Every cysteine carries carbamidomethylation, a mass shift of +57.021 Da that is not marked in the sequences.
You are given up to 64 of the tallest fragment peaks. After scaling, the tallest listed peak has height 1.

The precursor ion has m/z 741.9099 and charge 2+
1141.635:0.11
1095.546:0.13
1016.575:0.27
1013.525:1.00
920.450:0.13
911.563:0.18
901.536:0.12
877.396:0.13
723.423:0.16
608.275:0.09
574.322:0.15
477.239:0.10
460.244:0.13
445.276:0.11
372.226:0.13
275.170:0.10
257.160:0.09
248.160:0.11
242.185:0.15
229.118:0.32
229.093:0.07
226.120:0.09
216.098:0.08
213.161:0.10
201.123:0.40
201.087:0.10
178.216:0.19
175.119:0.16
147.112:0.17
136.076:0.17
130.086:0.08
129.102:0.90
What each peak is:
y1: 147.112
y2: 275.170
y4: 445.276
y5: 574.322
y9: 1013.525
y10: 1141.635
b2: 229.118
y1-H2O: 129.102
y1-NH3: 130.086
y2-H2O: 257.160
a2: 201.123
internal-LK: 242.185
Leading candidate: DLLKPDQVEGIQK [99%]
PTMs: none
Molecular formula: C65H111N17O22
Calculated monoisotopic mass: 1481.8090 Da
Error: -2.5 ppm
Matched intensity: 58%
Cleavages seen: 7 of 12
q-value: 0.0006
Protein's organism: Homo sapiens
Measured neutral mass: 1481.805 Da

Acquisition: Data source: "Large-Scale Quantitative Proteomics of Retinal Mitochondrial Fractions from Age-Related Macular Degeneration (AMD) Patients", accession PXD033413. The specimen is from Homo sapiens. Enzyme used for proteolysis: trypsin. The instrument in this experiment was Orbitrap Fusion Lumos.